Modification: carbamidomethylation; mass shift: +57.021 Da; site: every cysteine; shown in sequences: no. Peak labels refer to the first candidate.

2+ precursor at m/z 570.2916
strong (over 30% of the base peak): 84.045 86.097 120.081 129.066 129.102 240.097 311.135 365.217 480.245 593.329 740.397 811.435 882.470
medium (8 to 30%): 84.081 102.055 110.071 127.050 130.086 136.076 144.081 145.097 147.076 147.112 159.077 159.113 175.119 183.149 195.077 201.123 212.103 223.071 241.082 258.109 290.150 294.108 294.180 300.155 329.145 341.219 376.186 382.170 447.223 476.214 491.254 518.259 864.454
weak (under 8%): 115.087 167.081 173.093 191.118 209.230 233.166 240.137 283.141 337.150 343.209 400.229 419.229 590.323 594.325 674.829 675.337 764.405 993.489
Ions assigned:
mz,ion
147.112,y1 +K
294.180,y2 +F
365.217,y3 +A
480.245,y4 +D
593.329,y5 +I
740.397,y6 +F
811.435,y7 +A
882.470,y8 +A
258.109,b2 +EQ
329.145,b3 +A
129.102,y1-18
130.086,y1-17
864.454,y8-18
240.097,b2-18
241.082,b2-17
311.135,b3-18
382.170,b4-18
102.055,a1
290.150,internal-AAF
300.155,internal-IDA
376.186,internal-FID
447.223,internal-AFID
84.045,immonium E-18
84.081,immonium K-17
86.097,immonium L/I
120.081,immonium F
Proposed peptides: {"EQAAFIDAFK": "99%"}
Formula: C53H78N12O16
Error: +2.4 ppm
Bonds covered: 8 of 9

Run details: Sampled organism(s): Burkholderia sp. H5.7(2011). Sample conditions: strain: SRS-46; genome: SAMN08567954; material: cells; treatment: uranyl nitrate; dose: 1000 µM uranium; time: 1 day; medium: 4 M medium with 0.04% yeast extract. The peptides result from digestion with trypsin. Note that the instrument was Q Exactive.